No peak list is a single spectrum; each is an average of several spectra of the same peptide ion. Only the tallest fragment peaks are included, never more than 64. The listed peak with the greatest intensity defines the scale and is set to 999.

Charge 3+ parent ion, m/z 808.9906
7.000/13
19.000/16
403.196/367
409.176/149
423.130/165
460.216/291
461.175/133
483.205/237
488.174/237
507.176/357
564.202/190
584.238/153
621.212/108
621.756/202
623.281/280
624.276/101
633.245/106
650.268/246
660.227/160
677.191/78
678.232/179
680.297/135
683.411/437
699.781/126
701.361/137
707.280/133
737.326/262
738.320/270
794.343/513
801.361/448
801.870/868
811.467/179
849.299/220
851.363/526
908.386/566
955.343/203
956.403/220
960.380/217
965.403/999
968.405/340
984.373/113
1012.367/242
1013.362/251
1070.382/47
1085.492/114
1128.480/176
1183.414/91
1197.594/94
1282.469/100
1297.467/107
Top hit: DGGGGYGGGGGYGGGGGYGGGGGGYGGGNRG
Reliability: 98%
Elemental formula: C98H133N35O39
Calculated mass: 2423.9500 Da
Share of listed intensity explained: 54%
Explained peaks:
403.196,y4
460.216,y5
483.205,y12++
507.176,b6
564.202,b7
621.212,b8
621.756,y15++
650.268,y16++
660.227,b9-H2O
678.232,b9
680.297,y7
707.280,y18++
737.326,y8
794.343,y9
851.363,y10
908.386,y11
955.343,b12
965.403,y12
984.373,a13
1012.367,b13
1013.362,b13 iso1
1183.414,b16
1282.469,y16-NH3

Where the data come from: The sample derives from Zea mays. Ion dissociation was performed by CID.